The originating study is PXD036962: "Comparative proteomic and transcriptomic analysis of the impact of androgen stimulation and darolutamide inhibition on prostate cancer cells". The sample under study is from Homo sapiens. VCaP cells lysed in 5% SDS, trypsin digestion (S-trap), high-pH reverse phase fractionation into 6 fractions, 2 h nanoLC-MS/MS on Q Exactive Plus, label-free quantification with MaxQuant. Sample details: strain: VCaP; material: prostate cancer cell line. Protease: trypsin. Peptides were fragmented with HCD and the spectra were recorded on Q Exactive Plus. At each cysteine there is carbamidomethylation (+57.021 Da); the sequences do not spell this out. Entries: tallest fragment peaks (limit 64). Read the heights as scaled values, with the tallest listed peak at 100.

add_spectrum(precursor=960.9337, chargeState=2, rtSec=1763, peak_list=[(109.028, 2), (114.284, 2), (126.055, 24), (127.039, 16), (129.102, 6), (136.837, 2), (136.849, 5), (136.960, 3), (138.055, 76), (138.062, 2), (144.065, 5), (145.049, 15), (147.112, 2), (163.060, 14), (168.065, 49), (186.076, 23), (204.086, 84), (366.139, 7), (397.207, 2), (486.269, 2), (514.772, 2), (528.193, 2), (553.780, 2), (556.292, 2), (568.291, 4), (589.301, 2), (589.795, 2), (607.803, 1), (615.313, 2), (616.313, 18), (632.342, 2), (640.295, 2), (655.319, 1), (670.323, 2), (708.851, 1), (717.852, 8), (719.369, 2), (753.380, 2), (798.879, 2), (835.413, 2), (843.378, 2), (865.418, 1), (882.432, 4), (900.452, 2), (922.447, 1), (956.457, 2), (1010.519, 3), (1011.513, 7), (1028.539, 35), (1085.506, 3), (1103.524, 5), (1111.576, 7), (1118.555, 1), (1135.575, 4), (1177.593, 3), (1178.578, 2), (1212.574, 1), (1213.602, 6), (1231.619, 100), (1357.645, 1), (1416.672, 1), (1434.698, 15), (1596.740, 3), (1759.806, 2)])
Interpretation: KFLN(HexNAc2Hex3)ESYK, 90%
Formula: C82H129N13O39 | Precursor mass error: +0.9 ppm | Bond coverage: 6 of 7 | Source protein: Prostatic acid phosphatase (ACP3, P15309) | Species: Homo sapiens | Order not shown by the fragments: N4-E5
What each peak is: {"y1-H2O": 129.102, "oxonium HexNAc fragment": 138.055, "oxonium HexNAc fragment": 144.065, "y1": 147.112, "oxonium HexNAc-2H2O": 168.065, "oxonium HexNAc-H2O": 186.076, "oxonium HexNAc": 204.086, "oxonium HexHexNAc": 366.139, "y3": 397.207, "b4-NH3": 486.269, "Y0(2+)": 514.772, "oxonium Hex2HexNAc": 528.193, "b5-NH3": 615.313, "Y1(2+)": 616.313, "b5": 632.342, "y5": 640.295, "Y2(2+)": 717.852, "b6": 719.369, "y6": 753.380, "Y3(2+)": 798.879, "b7-NH3": 865.418, "b7": 882.432, "y7": 900.452, "Y0": 1028.539, "Y1": 1231.619, "Y2": 1434.698, "Y3": 1596.740}